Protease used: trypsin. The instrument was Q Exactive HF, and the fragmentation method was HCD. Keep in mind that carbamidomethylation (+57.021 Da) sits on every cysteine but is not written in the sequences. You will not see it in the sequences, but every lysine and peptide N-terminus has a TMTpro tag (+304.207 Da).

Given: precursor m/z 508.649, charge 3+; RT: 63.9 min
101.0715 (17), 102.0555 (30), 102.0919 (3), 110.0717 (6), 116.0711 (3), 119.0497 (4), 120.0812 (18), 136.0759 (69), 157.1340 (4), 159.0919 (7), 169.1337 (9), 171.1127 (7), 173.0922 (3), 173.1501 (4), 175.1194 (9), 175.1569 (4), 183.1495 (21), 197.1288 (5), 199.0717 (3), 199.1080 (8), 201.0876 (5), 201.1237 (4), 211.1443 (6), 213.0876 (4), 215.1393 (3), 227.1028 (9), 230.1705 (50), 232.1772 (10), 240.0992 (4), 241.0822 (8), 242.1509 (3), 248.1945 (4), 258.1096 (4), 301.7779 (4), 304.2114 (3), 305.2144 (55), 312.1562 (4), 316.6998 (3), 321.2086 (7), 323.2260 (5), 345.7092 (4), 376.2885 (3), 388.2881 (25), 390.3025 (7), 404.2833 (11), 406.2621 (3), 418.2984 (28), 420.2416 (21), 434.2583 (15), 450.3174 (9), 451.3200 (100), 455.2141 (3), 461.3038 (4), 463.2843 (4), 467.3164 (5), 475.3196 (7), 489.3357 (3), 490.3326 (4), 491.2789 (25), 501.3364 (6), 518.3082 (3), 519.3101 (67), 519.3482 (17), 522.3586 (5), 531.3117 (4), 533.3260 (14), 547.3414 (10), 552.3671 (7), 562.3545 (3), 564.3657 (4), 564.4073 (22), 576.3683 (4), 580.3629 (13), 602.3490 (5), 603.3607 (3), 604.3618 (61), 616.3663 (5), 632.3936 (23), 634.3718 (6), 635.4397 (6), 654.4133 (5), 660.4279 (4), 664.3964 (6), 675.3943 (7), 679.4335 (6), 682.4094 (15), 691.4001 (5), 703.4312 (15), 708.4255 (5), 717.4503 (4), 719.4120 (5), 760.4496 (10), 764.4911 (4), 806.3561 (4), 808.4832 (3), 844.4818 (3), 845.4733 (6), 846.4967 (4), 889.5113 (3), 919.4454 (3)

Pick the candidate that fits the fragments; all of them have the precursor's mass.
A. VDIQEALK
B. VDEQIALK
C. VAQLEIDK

A (VDIQEALK). b and y ions matched to peaks: 9 for A, 6 for B and 5 for C.

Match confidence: 95%
What each peak is: 451.3200 -> y1, 519.3101 -> b2, 305.2144 -> intact tag, 102.0555 -> immonium E, 632.3936 -> b3, 564.4073 -> y2, 101.0715 -> immonium Q, 404.2833 -> b1, 760.4496 -> b4, 635.4397 -> y3, 764.4911 -> y4, 376.2885 -> a1, 889.5113 -> b5